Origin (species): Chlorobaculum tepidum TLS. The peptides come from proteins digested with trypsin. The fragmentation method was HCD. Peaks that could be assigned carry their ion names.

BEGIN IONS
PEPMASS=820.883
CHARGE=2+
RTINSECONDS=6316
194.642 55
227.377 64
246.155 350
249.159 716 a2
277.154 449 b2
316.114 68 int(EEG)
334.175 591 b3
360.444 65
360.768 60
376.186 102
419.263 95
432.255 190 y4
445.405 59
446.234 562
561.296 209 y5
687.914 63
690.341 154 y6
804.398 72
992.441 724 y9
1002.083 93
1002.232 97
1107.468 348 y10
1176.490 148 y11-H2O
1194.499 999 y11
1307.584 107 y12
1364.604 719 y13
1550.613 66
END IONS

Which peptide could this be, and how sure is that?
YLGISDGNMEEGSLR - 0.99

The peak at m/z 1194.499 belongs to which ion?
That peak, m/z 1194.499, is y11: the last 11 residues (SDGNMEEGSLR), charge 1+.

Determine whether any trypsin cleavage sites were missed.
Zero.